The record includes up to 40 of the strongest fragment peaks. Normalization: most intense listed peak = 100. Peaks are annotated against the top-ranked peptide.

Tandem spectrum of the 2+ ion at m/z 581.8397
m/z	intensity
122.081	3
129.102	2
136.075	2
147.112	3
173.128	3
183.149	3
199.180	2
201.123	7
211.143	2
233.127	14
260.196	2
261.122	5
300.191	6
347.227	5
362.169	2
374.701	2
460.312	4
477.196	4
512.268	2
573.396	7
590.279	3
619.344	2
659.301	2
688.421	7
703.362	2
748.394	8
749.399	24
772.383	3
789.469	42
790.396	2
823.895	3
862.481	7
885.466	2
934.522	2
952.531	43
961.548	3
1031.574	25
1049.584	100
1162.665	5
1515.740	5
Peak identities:
147.112  y1
260.196  y2
347.227  y3
460.312  y4
573.396  y5
688.421  y6
789.469  y7
952.531  y8
1049.584  y9
211.143  b2
590.279  b5
703.362  b6
129.102  y1-H2O
934.522  y8-H2O
1031.574  y9-H2O
885.466  b8-H2O
183.149  a2
1162.665  prec
173.128  int LS-CO
201.123  int LS
233.127  int PY-CO
261.122  int PY
362.169  int PYT
477.196  int PYTD
136.075  immonium Y
ID: IPYTDILSLK (99%)
Modified residues: none | Calculated mass: 1161.6645 Da | Error: +0.3 ppm | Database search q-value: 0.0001 | Observed mass: 1161.665 Da | Residues whose order the peaks leave open: none

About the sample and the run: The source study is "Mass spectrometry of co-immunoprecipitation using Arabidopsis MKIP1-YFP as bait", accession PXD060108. The sample derives from Arabidopsis thaliana. Soluble leaf proteins immunoprecipitated with anti-YFP µMACS beads; TCA precipitation, microwave trypsin digestion, optional Phoenix cleanup; nanoAcquity C18 90-min gradient, Q Exactive DDA top12 HCD; MaxQuant. Sample conditions: strain: Col-0; extract: anti-YFP co-immunoprecipitate. Digested with trypsin. Run on Q Exactive. Where isotope peaks gave a fragment's charge, it was converted to its singly charged m/z.